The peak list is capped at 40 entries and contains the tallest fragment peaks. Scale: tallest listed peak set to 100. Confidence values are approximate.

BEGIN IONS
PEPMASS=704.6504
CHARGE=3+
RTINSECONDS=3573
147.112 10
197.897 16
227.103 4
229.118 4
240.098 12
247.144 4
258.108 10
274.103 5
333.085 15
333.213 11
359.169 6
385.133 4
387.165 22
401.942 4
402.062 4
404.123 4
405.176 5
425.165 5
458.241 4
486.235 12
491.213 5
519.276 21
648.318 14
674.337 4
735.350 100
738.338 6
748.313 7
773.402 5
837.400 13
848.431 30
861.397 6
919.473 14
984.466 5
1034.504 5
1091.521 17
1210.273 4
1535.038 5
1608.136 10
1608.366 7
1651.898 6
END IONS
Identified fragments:
y1+ +K: 147.112
y3+ +SV: 333.213
y5+ +GE: 519.276
y6+ +E: 648.318
y7+ +S: 735.350
y8+ +I: 848.431
y9+ +A: 919.473
y10+ +D: 1034.504
y11+ +G: 1091.521
b2+ +EQ: 258.108
b3+ +F: 405.176
b6+ +VED: 748.313
b7+ +I: 861.397
y7-H2O++: 359.169
b2-H2O+: 240.098
b3-H2O+: 387.165
b4-H2O+: 486.235
VE internal: 229.118
FV internal: 247.144
SEG internal: 274.103
C(+57.02)GD internal: 333.085
C(+57.02)GDA internal: 404.123
FVED internal: 491.213
Peptide candidates:
* EQFVEDIC(+57.02)GDAISEGESVK, probability 99%
Modified residues: carbamidomethylation on C8
Molecular formula: C88H138N22O36S
Monoisotopic mass: 2110.9365 Da
Mass error: -3.4 ppm
Residues whose order the peaks leave open: E1-Q2, V4-D6, G15-E16, S17-V18

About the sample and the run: Species of origin: Schistosoma mansoni. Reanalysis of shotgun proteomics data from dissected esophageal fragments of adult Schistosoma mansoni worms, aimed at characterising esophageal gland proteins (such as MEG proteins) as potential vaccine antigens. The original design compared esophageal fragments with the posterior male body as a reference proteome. Sample details: material: esophageal fragment of adult worm; time: adult, 45 days after mouse infection. Peptides were generated by digestion with trypsin. Spectra were acquired on Q Exactive HF.